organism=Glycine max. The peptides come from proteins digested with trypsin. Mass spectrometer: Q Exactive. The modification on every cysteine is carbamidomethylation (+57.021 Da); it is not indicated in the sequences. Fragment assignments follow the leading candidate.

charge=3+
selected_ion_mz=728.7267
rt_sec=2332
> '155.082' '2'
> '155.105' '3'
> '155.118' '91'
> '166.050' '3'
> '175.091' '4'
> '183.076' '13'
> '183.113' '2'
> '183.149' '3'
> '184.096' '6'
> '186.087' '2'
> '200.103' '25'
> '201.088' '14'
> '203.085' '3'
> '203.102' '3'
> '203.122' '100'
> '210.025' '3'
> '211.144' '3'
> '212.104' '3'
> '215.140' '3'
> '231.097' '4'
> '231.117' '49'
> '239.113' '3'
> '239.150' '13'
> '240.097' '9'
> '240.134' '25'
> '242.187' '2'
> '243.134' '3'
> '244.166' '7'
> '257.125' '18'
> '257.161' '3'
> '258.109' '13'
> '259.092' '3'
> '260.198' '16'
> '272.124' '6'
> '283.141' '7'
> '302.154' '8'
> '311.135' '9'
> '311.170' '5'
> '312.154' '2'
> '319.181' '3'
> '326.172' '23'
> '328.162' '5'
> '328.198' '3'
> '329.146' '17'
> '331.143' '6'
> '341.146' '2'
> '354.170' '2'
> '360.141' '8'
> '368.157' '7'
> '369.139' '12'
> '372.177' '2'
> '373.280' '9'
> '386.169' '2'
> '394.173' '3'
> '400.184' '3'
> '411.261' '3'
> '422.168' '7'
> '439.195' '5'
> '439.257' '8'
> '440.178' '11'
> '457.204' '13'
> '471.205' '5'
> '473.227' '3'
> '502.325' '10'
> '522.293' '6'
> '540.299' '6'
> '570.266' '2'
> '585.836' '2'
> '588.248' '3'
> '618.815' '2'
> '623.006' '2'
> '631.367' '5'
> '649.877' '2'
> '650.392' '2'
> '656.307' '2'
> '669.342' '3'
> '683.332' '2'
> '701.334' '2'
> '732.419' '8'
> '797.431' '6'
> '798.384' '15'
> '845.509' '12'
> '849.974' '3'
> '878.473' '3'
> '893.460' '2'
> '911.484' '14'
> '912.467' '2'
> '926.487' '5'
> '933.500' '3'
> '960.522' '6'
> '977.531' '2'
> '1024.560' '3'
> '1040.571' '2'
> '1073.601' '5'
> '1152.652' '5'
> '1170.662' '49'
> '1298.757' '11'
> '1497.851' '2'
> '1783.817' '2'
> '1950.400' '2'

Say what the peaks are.
260.198: y2
373.280: y3
502.325: y4
631.367: y5
732.419: y6
845.509: y7
960.522: y8
1073.601: y9
1170.662: y10
585.836: y10++
1298.757: y11
649.877: y11++
1497.851: y13
977.531: y18++
231.117: b2
302.154: b3
242.187: y2-H2O
1152.652: y10-H2O
933.500: y17-NH3++
203.122: a2
240.097: internal-GAE-H2O
257.125: internal-AQG
258.109: internal-GAE
272.124: internal-AEA
311.135: internal-EAQ-H2O
326.172: internal-PLD
328.162: internal-AQGA
328.198: internal-AQK
329.146: internal-EAQ
331.143: internal-MAQ
360.141: internal-TEE
372.177: internal-EEL
386.169: internal-QGAE
400.184: internal-AEAQ
439.257: internal-PLDL
473.227: internal-LTEE
669.342: internal-PLDLTE

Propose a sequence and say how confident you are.
1. VMAQGAEAQKPLDLTEELLK | 99%

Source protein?
2-hydroxyisoflavanone synthase (IFS2, Q9SWR5), residues 162 to 181; the same sequence is also encoded elsewhere (other genes: 4).

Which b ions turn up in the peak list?
b2 and b3.